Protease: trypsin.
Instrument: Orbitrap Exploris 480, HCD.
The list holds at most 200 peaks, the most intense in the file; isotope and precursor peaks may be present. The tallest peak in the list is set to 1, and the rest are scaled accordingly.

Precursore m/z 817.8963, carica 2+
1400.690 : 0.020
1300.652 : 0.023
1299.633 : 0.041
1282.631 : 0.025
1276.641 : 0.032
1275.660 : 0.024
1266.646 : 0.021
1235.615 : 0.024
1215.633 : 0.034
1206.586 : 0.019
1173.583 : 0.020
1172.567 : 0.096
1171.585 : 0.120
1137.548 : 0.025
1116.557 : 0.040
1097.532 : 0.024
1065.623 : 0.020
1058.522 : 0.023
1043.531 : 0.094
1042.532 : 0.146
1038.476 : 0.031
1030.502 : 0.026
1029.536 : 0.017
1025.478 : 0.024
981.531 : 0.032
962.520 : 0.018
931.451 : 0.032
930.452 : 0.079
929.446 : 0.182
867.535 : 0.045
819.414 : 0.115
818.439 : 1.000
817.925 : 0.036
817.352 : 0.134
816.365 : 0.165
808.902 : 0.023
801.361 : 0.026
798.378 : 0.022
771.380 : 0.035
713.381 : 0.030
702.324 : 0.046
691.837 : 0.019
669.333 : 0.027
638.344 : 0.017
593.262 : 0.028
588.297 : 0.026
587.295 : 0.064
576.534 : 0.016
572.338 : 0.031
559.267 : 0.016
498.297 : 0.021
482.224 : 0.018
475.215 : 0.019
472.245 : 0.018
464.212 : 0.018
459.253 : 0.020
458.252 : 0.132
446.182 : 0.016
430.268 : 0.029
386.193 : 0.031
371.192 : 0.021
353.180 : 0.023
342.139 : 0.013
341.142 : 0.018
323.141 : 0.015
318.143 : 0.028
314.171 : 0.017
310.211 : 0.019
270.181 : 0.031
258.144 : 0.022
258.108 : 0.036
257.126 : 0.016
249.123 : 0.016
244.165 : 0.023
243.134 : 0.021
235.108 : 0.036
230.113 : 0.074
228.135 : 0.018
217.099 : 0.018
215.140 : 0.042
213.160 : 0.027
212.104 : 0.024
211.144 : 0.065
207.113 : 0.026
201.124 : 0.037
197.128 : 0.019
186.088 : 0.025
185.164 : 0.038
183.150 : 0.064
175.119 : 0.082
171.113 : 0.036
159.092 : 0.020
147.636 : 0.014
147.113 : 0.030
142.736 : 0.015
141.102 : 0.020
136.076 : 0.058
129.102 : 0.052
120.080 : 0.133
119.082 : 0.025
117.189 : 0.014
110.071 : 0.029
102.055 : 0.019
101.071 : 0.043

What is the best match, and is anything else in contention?
1. FSTQELLNDEPWR [secure]

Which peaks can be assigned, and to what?
y1 +R at 175.12, y3 +PW at 458.25, y4 +E at 587.30, y5 +D at 702.32, y7 +LN at 929.45, y8 +L at 1042.53, y9 +E at 1171.59, y10 +Q at 1299.63, y11 +T at 1400.69, b2 +FS at 235.11, b4 +TQ at 464.21, b5 +E at 593.26, y10-NH3 at 1282.63, y11-H2O^2+ at 691.84, b2-H2O at 217.10, b3-H2O at 318.14, b9-H2O at 1030.50, a2 at 207.11, prec-H2O^2+ at 808.90, internal-QEL-H2O at 353.18, internal-QEL at 371.19, immonium Q at 101.07, immonium E at 102.06, immonium F at 120.08, immonium W at 159.09, y3 M+1 at 459.25, y4 M+1 at 588.30, y7 M+1 at 930.45, y7 M+2 at 931.45, y8 M+1 at 1043.53

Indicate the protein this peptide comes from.
Phospholipase D (cls, Q1M675, Rhizobium johnstonii), residues 283 to 295; number of other genes with the same peptide: 12.

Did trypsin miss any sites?
There are none.